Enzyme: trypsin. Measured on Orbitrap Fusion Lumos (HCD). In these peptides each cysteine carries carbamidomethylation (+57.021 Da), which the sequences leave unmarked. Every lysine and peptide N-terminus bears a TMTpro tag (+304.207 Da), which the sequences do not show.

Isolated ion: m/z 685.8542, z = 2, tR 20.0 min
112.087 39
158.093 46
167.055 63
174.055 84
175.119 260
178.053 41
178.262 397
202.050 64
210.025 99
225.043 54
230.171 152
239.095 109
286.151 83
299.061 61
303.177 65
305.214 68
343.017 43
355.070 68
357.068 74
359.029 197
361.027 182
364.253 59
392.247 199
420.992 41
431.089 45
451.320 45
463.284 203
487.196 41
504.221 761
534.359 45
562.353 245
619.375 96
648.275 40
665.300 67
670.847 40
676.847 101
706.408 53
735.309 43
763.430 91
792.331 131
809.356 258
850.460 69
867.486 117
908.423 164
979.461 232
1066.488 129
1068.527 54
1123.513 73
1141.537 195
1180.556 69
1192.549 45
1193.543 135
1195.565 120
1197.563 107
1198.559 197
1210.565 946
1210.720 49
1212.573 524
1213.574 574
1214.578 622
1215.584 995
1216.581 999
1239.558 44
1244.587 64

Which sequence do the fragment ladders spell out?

Precursor record: m/z 685.8542 | charge 2+ | neutral mass 1369.694 Da.

y ions, from the C-terminus, starting at water plus a proton (19.018):
y1 175.119: +156.101 = R
y2 303.177: +128.058 = Q
y ion 665.300: +362.123 = an unread stretch
y ion 809.356: +144.056 = possibly G + S
y ion 908.423: +99.067 = V
y ion 979.461: +71.038 = A
From: last y ion; to: whole peptide (MH+); difference: 391.24 = S with the terminal +304.21

Stepping through the b ions from the N-terminus, beginning from a proton (1.007):
b1 392.247: +391.240 = S with the terminal +304.21
b2 463.284: +71.037 = A
b3 562.353: +99.069 = V
b4 619.375: +57.022 = G
b5 706.408: +87.033 = S
b6 763.430: +57.022 = G
b7 850.460: +87.030 = S
b ion 1068.527: +218.067 = possibly A + M(+15.99), or M + S
Interval from the last b ion to the full peptide (MH+ less H2O): 284.16 = possibly Q + R

Partial sequence: SAVGSGS{218.067}QR.

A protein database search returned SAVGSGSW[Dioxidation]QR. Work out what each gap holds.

W[Dioxidation] accounts for the 218.067 gap (calc. 218.069).
Total: 1369.691 Da calculated, 1369.694 Da from the precursor.

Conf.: 0.90
Ion assignments:
112.087	imm. R-NH3
158.093	y1-NH3
175.119	y1
286.151	y2-NH3
303.177	y2
305.214	whole tag
364.253	a1
392.247	b1
463.284	b2
504.221	y3-NH3
534.359	a3
562.353	b3
619.375	b4
648.275	y5-NH3
665.300	y5
676.847	prec-H2O 2+
706.408	b5
735.309	y6-NH3
763.430	b6
792.331	y7-NH3
809.356	y7
850.460	b7
908.423	y8
979.461	y9
1068.527	b8